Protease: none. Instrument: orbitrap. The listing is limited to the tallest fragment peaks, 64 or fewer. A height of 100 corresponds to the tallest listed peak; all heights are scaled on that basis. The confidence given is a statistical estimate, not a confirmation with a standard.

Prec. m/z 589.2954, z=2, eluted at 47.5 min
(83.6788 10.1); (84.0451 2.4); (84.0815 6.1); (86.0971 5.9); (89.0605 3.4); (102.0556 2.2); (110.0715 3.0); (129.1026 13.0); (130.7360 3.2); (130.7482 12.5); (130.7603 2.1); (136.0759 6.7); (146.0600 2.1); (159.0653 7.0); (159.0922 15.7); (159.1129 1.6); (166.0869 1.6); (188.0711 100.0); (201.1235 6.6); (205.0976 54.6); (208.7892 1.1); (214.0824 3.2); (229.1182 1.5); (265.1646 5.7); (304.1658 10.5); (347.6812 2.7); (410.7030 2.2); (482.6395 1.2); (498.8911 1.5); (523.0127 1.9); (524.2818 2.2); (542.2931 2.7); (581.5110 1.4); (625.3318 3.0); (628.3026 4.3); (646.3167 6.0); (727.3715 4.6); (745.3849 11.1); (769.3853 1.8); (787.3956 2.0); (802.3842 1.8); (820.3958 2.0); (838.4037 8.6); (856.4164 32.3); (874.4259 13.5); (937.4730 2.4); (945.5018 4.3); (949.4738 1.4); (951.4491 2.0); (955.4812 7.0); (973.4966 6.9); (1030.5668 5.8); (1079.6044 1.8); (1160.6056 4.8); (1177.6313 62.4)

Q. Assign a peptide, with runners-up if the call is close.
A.
1. EVKGQTSGSVW (prob. 99%)

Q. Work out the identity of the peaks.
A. [(84.05, "E-H2O immonium"), (84.08, "K-NH3 immonium"), (102.06, "a1"), (159.09, "W immonium"), (201.12, "a2"), (205.10, "y1"), (229.12, "b2"), (304.17, "y2"), (524.28, "b5-H2O"), (542.29, "b5"), (625.33, "b6-H2O"), (769.39, "b8-H2O"), (787.40, "b8"), (856.42, "b9-H2O"), (874.43, "b9"), (945.50, "a10"), (949.47, "y9"), (955.48, "b10-H2O"), (973.50, "b10")]